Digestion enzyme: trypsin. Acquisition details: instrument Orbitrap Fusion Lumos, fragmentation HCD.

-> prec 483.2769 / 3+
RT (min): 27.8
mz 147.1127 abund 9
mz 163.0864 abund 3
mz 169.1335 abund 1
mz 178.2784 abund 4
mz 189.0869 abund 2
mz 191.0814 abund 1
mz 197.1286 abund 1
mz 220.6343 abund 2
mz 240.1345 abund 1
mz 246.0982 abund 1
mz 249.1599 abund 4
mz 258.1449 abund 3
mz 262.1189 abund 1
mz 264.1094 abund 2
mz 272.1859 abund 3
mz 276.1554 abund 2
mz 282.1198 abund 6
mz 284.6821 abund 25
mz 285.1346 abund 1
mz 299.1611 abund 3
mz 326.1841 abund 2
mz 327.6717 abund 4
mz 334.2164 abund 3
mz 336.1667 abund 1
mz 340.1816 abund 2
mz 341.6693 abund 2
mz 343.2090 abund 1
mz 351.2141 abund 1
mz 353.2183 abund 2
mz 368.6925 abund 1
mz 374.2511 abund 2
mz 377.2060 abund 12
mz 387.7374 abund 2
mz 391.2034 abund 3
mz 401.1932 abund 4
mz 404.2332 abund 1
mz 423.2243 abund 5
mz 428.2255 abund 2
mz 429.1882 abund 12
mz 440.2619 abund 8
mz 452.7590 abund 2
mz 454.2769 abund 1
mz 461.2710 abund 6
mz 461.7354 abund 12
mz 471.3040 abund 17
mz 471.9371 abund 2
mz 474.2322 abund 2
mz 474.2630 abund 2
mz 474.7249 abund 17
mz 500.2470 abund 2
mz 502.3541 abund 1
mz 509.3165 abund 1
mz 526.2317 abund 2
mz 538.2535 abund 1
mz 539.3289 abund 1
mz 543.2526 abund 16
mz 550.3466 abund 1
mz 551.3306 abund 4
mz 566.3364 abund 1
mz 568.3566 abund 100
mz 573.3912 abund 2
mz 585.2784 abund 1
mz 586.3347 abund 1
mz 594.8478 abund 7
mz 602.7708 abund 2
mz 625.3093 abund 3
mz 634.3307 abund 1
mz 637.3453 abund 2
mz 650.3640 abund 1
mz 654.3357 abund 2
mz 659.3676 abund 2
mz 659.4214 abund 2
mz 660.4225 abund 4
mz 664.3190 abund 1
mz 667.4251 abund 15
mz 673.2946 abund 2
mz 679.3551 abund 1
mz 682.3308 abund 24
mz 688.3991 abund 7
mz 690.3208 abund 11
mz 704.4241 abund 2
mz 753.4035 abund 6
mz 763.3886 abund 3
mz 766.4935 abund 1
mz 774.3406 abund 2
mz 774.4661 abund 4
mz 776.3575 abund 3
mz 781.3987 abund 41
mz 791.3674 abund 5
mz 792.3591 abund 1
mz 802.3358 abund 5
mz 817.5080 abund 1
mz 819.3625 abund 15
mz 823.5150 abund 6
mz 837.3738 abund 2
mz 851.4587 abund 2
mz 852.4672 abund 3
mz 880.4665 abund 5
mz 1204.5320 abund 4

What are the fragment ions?
y_1 +K (147.11), y_3 +RA (374.25), y_4 +P (471.30), y_5 +P (568.36), y_5++ (284.68), y_6 +V (667.43), y_6++ (334.22), y_7 +V (766.49), y_8 +G (823.52), b_3 +GSH (282.12), b_4 +F (429.19), b_6 +PV (625.31), b_7 +G (682.33), b_7++ (341.67), b_8 +V (781.40), b_8++ (391.20), b_9 +V (880.47), y_4-NH3 (454.28), y_5-NH3 (551.33), b_3-H2O (264.11), b_7-H2O (664.32), b_8-H2O (763.39), a_4 (401.19), a_7 (654.34), a_8 (753.40), a_9 (852.47), int PV-CO (169.13), int PV (197.13), int HF (285.13), int PPR (351.21), int PVGV (353.22)

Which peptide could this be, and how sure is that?
GSHFPVGVVPPRAK - 99%